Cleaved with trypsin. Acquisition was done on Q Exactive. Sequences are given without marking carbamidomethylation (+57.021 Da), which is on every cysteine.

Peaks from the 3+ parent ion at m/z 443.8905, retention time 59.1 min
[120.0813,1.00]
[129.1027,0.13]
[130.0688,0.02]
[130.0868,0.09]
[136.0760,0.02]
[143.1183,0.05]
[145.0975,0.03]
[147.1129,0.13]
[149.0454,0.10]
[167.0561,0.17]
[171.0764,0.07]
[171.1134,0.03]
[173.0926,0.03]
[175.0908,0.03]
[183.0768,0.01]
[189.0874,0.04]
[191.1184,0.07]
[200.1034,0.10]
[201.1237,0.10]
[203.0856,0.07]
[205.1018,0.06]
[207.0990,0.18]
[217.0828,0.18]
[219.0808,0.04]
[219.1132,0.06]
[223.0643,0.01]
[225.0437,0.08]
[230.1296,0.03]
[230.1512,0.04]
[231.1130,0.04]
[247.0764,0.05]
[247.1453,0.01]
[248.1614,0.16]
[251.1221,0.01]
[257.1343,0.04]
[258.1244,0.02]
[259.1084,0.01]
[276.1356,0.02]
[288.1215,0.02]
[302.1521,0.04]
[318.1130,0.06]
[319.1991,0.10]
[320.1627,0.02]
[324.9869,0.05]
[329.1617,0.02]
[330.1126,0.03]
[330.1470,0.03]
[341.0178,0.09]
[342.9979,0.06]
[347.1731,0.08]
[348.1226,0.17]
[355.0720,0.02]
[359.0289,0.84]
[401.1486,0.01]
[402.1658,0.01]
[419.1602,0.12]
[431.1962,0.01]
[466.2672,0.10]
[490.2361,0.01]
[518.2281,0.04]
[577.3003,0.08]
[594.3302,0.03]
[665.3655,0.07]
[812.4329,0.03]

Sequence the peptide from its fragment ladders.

The uncharged mass of the precursor at m/z 443.8905 (3+) is 1328.650 Da.

For the y series, read from the C-terminus and start from water plus a proton (19.018):
y1 147.1129: +128.0951 = K
y2 248.1614: +101.0485 = T
y3 319.1991: +71.0377 = A
y4 466.2672: +147.0681 = F
y5 594.3302: +128.0630 = Q
y6 665.3655: +71.0353 = A
y7 812.4329: +147.0674 = F
Whole peptide (MH+) minus the last y ion: 517.22 = a gap, left open

b series, read from the N-terminus, starting from a proton (1.007):
b2 217.0828: +216.0755 = a gap that fits D + T, or E + S (order open)
b3 348.1226: +131.0398 = M
b4 419.1602: +71.0376 = A
b5 518.2281: +99.0679 = V

Reading, N- to C-terminus: <gap 216.0755>MAVFAQFATK (unresolved stretches are given as masses).

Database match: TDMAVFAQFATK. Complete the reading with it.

216.0755: TD, 216.075 by calculation
Total: 1328.643 Da calculated, 1328.650 Da from the precursor.

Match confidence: near certain
Peak assignments: 147.11 y1 +K; 248.16 y2 +T; 319.20 y3 +A; 466.27 y4 +F; 594.33 y5 +Q; 665.37 y6 +A; 812.43 y7 +F; 217.08 b2 +TD; 348.12 b3 +M; 419.16 b4 +A; 518.23 b5 +V; 129.10 y1-18; 130.09 y1-17; 230.15 y2-18; 577.30 y5-17; 330.11 b3-18; 401.15 b4-18; 189.09 a2; 490.24 a5; 143.12 AV-28 internal; 145.10 AT-28 internal; 171.11 AV internal; 173.09 AT internal; 175.09 MA-28 internal; 191.12 FA-28 internal; 200.10 AQ internal; 203.09 MA internal; 219.08 DM-28 internal; 219.11 FA internal; 247.08 DM internal; 247.15 VF internal; 276.14 QF internal; 302.15 MAV internal; 318.11 DMA internal; 320.16 FAT internal; 347.17 FAQ internal; 120.08 imm F